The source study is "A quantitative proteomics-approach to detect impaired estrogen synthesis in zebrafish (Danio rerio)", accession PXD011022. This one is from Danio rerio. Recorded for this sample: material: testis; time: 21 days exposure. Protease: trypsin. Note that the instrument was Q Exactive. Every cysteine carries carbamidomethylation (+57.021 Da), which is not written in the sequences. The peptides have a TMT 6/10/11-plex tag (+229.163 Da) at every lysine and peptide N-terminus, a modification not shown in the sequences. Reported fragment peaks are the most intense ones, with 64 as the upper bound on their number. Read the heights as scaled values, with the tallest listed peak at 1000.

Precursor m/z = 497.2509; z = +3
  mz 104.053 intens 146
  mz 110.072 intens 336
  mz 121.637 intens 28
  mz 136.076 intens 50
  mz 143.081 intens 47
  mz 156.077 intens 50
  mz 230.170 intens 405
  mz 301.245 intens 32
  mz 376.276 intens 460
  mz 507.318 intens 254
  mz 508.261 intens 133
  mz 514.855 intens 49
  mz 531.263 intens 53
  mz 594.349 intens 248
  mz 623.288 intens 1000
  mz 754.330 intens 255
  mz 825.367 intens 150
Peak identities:
376.28 y1
507.32 y2
594.35 y3
508.26 b2
623.29 b3
754.33 b4
825.37 b5
143.08 AA internal
104.05 Imm-M
136.08 Imm-Y
230.17 tag ion
Peptide call: YDDMAASMK [98%]
Mods: only the fixed ones; Formula: C58[13C]8H106N12[15N]2O20S2; Calculated mass: 1488.7358 Da; Matched intensity: 85%; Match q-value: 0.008; Protein: 14-3-3 protein beta/alpha-A (ywhaba, Q5PRD0); Protein positions: 19-27; Taxon: Danio rerio; Residues the ladder does not order: Y1-D2